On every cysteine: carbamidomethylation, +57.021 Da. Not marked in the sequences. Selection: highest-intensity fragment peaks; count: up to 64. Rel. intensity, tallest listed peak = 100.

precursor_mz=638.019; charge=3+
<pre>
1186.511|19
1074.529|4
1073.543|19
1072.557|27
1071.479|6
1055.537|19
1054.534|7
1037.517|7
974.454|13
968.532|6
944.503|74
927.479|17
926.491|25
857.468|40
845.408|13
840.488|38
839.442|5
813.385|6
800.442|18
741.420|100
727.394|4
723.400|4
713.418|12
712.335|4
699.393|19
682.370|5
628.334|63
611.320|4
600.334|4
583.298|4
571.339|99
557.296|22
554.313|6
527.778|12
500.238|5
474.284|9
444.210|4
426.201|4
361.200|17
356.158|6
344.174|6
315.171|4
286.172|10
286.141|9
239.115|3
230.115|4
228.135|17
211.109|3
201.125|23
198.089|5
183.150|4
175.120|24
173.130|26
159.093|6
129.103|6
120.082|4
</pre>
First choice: KGEEIAIVQSGTQPIWR
Chance of being right: 99%
Modified residues: none
Matched intensity: 78%
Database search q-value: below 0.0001
Assigned peaks: y1 = 175.120; y2 = 361.200; y3 = 474.284; y4 = 571.339; y4++ = 286.172; y5 = 699.393; y6 = 800.442; y7 = 857.468; y8 = 944.503; y9 = 1072.557; b3 = 315.171; b4 = 444.210; b5 = 557.296; b6 = 628.334; b7 = 741.420; b8 = 840.488; y2-NH3 = 344.174; y4-NH3 = 554.313; y5-NH3 = 682.370; y8-H2O = 926.491; y8-NH3 = 927.479; y9-H2O = 1054.534; y9-NH3 = 1055.537; y9-H2O++ = 527.778; b4-H2O = 426.201; b7-H2O = 723.400; a6 = 600.334; a7 = 713.418; VQ internal = 228.135; TQ internal = 230.115; W immonium = 159.093

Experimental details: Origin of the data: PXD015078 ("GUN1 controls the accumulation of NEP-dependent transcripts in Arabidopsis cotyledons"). The sample was taken from Arabidopsis thaliana. Soluble proteins from ground 6 DAS seedlings in HEPES buffer, short SDS-PAGE, in-gel trypsin digestion; nanoLC on a 40 cm C18 column, 60 min gradient, Q Exactive HF DDA (top 30). Sample details: strain: Col-0; genotype: wild type; material: seedlings (cotyledons); treatment: lincomycin; time: 6 days after sowing; extract: soluble protein fraction. The peptides result from digestion with trypsin.